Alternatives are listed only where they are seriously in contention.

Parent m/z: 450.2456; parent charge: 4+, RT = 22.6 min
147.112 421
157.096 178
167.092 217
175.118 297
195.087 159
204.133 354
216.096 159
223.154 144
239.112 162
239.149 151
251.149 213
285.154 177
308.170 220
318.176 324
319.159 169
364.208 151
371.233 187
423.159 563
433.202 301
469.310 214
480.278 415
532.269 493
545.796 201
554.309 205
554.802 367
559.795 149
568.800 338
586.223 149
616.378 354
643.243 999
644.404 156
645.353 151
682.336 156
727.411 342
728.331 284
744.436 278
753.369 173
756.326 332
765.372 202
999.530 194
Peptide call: QKTHTLHLGHIVDNGK (highly likely, 90%)
PTMs: none | Monoisotopic mass: 1796.9646 Da | Mass error: -6.3 ppm | Matched intensity: 28% | Bonds covered: 6 of 15 | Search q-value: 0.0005 | Protein: tRNA modification GTPase MnmE (mnmE, A5FGE0) | Position in protein: 48-63 | Order not fixed by the main ion series: Q1-H10
Identified fragments: y1 at 147.112 | y2 at 204.133 | y3 at 318.176 | y4 at 433.202 | y5 at 532.269 | y6 at 645.353 | b2-18 at 239.149 | b9-17 at 999.530 | b10-17^2 at 568.800 | internal HLG at 308.170

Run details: The sample originates from Flavobacterium johnsoniae UW101. The sample: strain: UW101; material: soluble fraction; extract: SDS-PAGE gel bands, trypsin digest. Proteins were cut into peptides with trypsin. MS/MS acquired on Orbitrap Fusion Lumos.